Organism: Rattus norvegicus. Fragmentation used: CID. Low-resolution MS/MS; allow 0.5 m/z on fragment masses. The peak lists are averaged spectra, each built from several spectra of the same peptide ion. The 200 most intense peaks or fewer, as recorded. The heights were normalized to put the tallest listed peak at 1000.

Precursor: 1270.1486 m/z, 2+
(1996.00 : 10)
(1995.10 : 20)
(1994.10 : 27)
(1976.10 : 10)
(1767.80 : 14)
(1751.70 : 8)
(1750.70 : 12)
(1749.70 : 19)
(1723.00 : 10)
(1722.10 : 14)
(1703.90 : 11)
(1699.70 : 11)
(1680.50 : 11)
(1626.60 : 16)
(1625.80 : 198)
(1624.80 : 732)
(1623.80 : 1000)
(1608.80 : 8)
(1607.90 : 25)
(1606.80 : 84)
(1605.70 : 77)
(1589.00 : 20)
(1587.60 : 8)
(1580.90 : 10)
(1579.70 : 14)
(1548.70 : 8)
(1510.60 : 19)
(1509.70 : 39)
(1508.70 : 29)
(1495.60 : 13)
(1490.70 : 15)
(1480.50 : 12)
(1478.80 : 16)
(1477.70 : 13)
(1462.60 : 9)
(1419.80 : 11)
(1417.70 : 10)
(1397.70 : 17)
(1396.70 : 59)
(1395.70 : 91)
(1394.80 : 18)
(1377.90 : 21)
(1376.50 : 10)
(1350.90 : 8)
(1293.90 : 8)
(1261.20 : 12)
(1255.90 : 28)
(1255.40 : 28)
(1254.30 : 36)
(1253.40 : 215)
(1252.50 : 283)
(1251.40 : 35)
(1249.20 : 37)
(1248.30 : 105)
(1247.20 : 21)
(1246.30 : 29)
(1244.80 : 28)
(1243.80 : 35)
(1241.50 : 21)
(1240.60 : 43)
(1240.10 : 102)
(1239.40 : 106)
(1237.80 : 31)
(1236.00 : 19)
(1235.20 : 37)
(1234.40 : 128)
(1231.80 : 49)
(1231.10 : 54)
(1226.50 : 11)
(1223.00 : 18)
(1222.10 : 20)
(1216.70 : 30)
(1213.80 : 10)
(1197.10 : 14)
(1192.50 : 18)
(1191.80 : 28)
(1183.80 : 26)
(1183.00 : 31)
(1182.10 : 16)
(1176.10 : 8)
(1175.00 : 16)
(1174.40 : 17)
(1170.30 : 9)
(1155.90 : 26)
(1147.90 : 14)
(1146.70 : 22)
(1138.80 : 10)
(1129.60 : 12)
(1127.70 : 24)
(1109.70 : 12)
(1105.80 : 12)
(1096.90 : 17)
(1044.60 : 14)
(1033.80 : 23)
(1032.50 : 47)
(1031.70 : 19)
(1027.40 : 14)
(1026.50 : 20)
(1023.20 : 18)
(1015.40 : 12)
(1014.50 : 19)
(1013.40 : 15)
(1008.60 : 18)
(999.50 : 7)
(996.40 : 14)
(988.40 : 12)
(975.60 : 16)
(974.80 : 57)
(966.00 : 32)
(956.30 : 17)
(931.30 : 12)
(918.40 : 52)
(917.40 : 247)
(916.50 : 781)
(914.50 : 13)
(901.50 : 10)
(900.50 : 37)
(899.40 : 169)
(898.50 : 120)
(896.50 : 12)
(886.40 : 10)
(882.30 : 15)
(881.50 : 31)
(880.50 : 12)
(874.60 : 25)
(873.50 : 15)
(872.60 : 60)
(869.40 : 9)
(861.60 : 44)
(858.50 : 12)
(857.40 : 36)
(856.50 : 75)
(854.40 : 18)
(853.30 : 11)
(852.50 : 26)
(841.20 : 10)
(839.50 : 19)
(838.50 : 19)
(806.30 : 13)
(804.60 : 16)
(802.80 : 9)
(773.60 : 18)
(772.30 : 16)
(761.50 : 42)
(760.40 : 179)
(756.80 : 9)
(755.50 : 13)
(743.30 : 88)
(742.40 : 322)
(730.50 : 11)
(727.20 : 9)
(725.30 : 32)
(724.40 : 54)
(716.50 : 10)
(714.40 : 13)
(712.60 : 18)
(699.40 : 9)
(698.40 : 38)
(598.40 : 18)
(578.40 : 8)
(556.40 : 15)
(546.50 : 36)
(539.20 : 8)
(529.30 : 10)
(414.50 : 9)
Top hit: ASATFNPELITHILDGSPENTRR (confidence 0.99)
Calculated monoisotopic mass: 2538.2827 Da
Share of listed intensity explained: 46%
Peak labels: 546.50 = y4+, 861.60 = y15++, 898.50 = y8-H2O+, 899.40 = y8-NH3+, 900.50 = y8-NH3+ iso1, 916.50 = y8+, 917.40 = y8+ iso1, 1234.40 = y22++, 1395.70 = b13+, 1396.70 = b13+ iso1, 1508.70 = b14+, 1605.70 = b15-H2O+, 1606.80 = b15-NH3+, 1607.90 = b15-NH3+ iso1, 1623.80 = b15+, 1624.80 = b15+ iso1, 1994.10 = b19+, 1995.10 = b19+ iso1